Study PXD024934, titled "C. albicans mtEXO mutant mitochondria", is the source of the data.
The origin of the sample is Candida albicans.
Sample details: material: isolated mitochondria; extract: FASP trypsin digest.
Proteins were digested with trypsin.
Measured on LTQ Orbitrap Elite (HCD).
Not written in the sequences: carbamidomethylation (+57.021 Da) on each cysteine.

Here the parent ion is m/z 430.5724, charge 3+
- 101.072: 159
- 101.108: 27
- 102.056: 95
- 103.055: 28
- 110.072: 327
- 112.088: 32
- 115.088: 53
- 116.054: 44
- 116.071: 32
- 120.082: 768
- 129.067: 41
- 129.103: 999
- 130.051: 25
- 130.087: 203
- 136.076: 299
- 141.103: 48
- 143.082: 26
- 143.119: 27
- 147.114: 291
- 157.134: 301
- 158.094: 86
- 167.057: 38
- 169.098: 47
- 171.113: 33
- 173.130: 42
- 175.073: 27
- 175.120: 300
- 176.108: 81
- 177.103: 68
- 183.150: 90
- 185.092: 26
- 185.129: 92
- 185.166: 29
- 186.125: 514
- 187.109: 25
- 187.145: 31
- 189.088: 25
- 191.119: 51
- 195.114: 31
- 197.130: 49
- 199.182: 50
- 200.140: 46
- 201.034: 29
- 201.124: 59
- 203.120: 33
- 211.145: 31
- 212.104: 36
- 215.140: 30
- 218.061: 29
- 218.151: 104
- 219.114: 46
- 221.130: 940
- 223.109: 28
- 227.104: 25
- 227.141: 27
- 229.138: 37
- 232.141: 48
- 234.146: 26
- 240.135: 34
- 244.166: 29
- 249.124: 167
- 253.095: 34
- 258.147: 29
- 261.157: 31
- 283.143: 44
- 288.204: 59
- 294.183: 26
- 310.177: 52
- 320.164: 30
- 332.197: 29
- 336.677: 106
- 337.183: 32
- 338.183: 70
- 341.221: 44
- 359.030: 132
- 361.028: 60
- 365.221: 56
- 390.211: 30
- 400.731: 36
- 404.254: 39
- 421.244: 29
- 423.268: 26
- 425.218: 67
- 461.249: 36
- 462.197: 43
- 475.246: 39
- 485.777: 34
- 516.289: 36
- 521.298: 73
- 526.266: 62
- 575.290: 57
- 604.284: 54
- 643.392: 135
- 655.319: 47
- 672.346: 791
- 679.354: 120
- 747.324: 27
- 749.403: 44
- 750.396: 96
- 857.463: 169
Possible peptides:
1. TFAIGKPNASQR	0.99
PTMs: none; Elemental formula: C56H92N18O17; Calculated mass: 1288.6888 Da; Share of listed intensity explained: 38%; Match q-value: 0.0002; Protein: AAA+ ATPase domain-containing protein (CAALFM_CR03640CA, Q5A026); Protein positions: 260-271; Protein's organism: Candida albicans
Ion assignments: 101.072 immonium Q, 101.108 immonium K, 112.088 immonium R-17, 120.082 immonium F, 158.094 y1-17, 175.120 y1, 221.130 a2, 249.124 b2, 283.143 int PNA, 320.164 b3, 332.197 int FAI, 336.677 y6^2, 390.211 y3, 461.249 y4, 485.777 y9^2, 521.298 y10^2, 575.290 y5, 655.319 y6-17, 672.346 y6, 857.463 y8